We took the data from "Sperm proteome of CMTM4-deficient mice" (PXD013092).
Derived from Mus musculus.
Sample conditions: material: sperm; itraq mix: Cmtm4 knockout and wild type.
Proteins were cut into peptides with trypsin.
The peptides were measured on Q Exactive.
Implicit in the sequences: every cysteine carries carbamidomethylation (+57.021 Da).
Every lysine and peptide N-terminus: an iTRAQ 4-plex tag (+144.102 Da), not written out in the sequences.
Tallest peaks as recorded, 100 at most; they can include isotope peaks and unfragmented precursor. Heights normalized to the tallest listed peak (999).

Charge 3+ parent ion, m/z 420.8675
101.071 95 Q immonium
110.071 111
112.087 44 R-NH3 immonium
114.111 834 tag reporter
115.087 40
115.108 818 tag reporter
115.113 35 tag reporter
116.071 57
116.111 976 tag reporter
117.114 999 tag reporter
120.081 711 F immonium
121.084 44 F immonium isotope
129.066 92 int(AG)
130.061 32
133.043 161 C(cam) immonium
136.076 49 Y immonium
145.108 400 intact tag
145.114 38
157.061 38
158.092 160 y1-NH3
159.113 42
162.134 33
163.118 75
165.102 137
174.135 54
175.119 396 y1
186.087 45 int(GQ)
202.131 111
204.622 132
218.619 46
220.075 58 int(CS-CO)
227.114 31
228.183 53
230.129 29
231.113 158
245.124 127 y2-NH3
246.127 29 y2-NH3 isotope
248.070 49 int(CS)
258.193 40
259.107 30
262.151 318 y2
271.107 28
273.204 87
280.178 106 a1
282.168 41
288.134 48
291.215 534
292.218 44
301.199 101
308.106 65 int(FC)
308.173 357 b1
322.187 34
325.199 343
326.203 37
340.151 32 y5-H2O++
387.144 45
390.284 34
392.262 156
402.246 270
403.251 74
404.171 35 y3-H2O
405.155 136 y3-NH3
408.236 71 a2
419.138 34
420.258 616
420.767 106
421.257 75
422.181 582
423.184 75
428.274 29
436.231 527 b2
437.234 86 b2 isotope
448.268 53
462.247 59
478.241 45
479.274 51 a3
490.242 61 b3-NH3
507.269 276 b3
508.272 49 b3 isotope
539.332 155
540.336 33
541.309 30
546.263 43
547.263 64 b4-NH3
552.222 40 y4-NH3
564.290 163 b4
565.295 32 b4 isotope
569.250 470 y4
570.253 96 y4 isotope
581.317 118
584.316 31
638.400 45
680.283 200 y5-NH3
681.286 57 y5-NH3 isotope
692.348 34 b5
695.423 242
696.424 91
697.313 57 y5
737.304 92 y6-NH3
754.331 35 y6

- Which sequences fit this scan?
  1. YQAGQFCSR	99%